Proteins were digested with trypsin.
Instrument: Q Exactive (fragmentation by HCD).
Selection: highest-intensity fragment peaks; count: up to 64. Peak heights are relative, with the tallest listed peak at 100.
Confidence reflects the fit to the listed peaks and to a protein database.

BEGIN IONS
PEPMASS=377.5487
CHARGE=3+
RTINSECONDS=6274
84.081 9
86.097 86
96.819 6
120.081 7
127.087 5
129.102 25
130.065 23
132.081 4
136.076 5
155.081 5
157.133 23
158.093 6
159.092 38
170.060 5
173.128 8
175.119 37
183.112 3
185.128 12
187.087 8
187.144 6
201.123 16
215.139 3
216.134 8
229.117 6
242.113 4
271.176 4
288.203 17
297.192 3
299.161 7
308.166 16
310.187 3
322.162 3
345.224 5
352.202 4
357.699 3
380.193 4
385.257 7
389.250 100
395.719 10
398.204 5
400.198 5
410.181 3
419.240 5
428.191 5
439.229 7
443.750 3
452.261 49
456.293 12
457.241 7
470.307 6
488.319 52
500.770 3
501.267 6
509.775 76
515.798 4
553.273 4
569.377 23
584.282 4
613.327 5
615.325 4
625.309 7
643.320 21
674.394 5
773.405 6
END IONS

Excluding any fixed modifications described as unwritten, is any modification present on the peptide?
The answer is no.

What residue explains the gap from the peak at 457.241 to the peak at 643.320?
For a gap of 186.079, the match is tryptophan (W), with residue mass 186.079.

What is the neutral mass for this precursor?
A neutral mass of 1129.624 Da follows from (m/z − 1.00728) × 3.

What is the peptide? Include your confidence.
1) SKGPSWVTLR 99%

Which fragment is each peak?
mz,ion
84.08,K-NH3 immonium
86.10,L/I immonium
127.09,internal-GP-CO
155.08,internal-GP
158.09,y_1-NH3
159.09,W immonium
173.13,internal-VT-CO
175.12,y_1
183.11,internal-VT-H2O
187.14,internal-TL-CO
201.12,internal-VT
215.14,internal-TL
216.13,b_2
242.11,internal-GPS
271.18,y_2-NH3
288.20,y_2
322.16,b_6++
389.25,y_3
428.19,internal-GPSW
439.23,b_5-H2O
457.24,b_5
470.31,y_4-H2O
488.32,y_4
615.33,a_6
625.31,b_6-H2O
643.32,b_6
674.39,y_5

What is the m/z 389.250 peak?
The ion y_3 gives the peak at m/z 389.250; it corresponds to the last 3 residues (TLR), charge 1+.